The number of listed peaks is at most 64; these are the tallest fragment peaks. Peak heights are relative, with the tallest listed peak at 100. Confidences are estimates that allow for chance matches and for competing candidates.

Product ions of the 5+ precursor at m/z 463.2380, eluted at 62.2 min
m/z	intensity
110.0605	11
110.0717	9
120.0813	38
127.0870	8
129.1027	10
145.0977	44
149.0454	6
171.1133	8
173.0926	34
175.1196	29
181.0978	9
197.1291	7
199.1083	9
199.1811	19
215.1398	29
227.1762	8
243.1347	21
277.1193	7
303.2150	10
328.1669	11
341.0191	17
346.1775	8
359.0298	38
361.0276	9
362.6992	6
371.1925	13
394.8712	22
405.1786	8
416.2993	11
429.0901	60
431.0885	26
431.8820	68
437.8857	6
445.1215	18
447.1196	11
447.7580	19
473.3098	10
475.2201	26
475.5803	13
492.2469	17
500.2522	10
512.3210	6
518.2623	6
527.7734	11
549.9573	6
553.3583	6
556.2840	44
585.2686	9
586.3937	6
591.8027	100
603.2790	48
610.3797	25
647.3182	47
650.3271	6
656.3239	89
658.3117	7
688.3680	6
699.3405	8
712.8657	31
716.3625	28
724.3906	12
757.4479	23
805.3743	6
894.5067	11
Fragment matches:
- 175.1196: y(1)+ +R
- 303.2150: y(2)+ +K
- 416.2993: y(3)+ +L
- 553.3583: y(4)+ +H
- 610.3797: y(5)+ +G
- 757.4479: y(6)+ +F
- 894.5067: y(7)+ +H
- 447.7580: y(7)++
- 527.7734: y(8)++ +C[Carbamidomethyl]
- 556.2840: y(9)++ +G
- 591.8027: y(10)++ +A
- 394.8712: y(10)+++
- 656.3239: y(11)++ +E
- 437.8857: y(11)+++
- 712.8657: y(12)++ +L
- 475.5803: y(12)+++
- 173.0926: b(2)+ +AT
- 371.1925: b(4)+ +PT
- 518.2623: b(5)+ +F
- 647.3182: y(11)-H2O++
- 500.2522: b(5)-H2O+
- 145.0977: a(2)+
- 171.1133: internal-TP-CO
- 181.0978: internal-TP-H2O
- 199.1083: internal-TP
- 199.1811: internal-LL-CO
- 215.1398: internal-LE-CO
- 227.1762: internal-LL
- 243.1347: internal-LE
- 277.1193: internal-FE
- 328.1669: internal-PTF-H2O
- 346.1775: internal-PTF
- 405.1786: internal-FEQ
- 475.2201: internal-PTFE
- 603.2790: internal-PTFEQ
- 716.3625: internal-PTFEQL
- 110.0717: immonium H
- 120.0813: immonium F
Proposed peptide: ATPTFEQLLEAGC[Carbamidomethyl]HFGHLKR (0.99)
Modified residues: carbamidomethylation on C13
Chemical formula: C103H158N30O29S
Explained intensity: 69%
Order not shown by the fragments: A1-T2, P3-T4, E6-L8

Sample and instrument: Sample conditions: organism: mouse cecal microbiota; treatment: 100% U-13C glucose labelling; medium: deoxygenated M9 medium with 0.3 g/L sodium thioglycolate; setting: anaerobic incubation. Digestion: trypsin. Fragmentation: HCD; instrument: Orbitrap Fusion Lumos.